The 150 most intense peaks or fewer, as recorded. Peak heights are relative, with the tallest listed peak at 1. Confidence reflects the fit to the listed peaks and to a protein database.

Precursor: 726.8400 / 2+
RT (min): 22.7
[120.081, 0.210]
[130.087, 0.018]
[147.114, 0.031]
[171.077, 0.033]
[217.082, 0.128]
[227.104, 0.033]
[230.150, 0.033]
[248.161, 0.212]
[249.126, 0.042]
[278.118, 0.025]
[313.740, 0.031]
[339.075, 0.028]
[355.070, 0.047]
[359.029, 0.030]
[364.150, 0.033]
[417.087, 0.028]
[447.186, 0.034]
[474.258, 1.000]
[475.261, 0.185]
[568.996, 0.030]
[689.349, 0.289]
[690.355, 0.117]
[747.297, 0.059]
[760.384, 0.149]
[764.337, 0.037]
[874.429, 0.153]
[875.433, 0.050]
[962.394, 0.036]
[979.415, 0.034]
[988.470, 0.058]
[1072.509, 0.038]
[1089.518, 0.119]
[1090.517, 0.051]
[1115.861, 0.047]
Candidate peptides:
  TDFTNNASQPETK 0.90
PTMs: none | Elemental formula: C60H93N17O25 | Calculated mass: 1451.6529 Da | Error: +8.7 ppm | Protein: Carboxypeptidase D (CPD, O75976) | Position in protein: 1065-1077 | Organism: Homo sapiens | Precursor neutral mass: 1451.665 Da
Annotated peaks:
- 147.11: y1
- 248.16: y2
- 474.26: y4
- 689.35: y6
- 760.38: y7
- 874.43: y8
- 988.47: y9
- 1089.52: y10
- 217.08: b2
- 364.15: b3
- 979.42: b9
- 130.09: y1-NH3
- 230.15: y2-H2O
- 447.19: b4-H2O
- 747.30: b7-NH3
- 962.39: b9-NH3
- 227.10: PE internal
- 249.13: FT internal
- 120.08: Imm-F
- 475.26: y4 isotope
- 690.36: y6 isotope
- 875.43: y8 isotope
- 1090.52: y10 isotope

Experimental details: The sample was taken from Homo sapiens. Frag. method: HCD.